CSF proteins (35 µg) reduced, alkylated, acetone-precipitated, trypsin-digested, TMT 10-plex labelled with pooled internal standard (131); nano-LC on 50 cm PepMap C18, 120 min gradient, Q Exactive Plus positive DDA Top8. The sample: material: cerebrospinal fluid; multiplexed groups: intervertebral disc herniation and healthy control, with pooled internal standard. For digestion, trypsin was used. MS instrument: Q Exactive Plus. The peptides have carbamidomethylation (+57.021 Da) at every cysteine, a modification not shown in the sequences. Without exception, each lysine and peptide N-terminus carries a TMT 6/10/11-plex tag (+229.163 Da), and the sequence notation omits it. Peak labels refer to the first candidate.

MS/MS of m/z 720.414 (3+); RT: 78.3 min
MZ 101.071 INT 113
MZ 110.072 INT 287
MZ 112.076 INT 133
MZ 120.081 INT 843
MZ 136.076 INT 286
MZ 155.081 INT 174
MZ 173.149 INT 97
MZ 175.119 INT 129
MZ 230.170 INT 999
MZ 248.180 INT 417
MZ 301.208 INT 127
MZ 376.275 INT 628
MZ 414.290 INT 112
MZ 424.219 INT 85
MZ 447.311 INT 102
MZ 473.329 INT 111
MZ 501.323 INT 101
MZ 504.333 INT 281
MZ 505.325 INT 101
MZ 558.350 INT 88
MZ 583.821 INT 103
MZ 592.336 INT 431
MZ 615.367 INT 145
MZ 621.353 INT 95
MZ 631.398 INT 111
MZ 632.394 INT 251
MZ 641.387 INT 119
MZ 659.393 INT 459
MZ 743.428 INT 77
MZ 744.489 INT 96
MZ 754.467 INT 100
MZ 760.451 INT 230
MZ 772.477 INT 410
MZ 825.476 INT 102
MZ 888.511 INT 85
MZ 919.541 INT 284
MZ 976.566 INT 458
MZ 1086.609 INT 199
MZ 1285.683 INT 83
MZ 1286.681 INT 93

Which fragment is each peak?
376.275 [y1], 504.333 [y2], 632.394 [y3], 760.451 [y4], 888.511 [y5], 1086.609 [y7], 592.336 [y8++], 301.208 [b1], 414.290 [b2], 501.323 [b3], 558.350 [b4], 659.393 [b5], 772.477 [b6], 919.541 [b7], 976.566 [b8], 615.367 [y3-NH3], 743.428 [y4-NH3], 583.821 [y8-NH3++], 641.387 [b5-H2O], 754.467 [b6-H2O], 473.329 [a3], 631.398 [a5], 155.081 [int(GP)], 424.219 [int(PPTQ)], 101.071 [imm(Q)], 120.081 [imm(F)], 230.170 [cleaved tag]

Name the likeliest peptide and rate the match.
ALSGTLFGPPTQQQQK [high]

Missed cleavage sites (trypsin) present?
No missed cleavages.